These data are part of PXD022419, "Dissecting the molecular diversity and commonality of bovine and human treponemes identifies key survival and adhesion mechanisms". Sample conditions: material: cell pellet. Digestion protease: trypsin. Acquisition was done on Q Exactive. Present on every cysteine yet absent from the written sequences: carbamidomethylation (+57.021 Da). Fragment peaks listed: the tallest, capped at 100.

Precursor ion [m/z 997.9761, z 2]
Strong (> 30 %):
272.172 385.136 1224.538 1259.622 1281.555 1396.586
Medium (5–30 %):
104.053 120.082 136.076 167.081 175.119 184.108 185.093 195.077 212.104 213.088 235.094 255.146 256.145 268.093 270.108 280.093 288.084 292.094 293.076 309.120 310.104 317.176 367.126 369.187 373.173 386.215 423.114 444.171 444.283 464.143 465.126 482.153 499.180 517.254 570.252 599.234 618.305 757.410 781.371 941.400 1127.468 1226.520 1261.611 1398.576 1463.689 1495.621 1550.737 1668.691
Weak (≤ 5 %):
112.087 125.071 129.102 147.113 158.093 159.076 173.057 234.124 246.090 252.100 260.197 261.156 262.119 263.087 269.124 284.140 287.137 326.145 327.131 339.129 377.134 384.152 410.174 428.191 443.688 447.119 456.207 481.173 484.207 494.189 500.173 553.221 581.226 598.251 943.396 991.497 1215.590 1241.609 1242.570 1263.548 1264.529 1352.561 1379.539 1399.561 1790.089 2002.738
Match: GTGQTSGFPGNSFPGMVTPR
How sure: likely
Could also be: GTQGTSGFPGNSFPGMVTPR (unlikely)
Identified fragments (first sequence): immonium M 104.053, immonium R-NH3 112.087, immonium F 120.082, y1-NH3 158.093, b2 159.076, y1 175.119, y2-NH3 255.146, internal PGN 269.124, y2 272.172, internal TGQ 287.137, b4-H2O 326.145, b4-NH3 327.131, y7 757.410, y9 991.497, y12-H2O 1241.609, y12 1259.622, y14 1463.689, y15 1550.737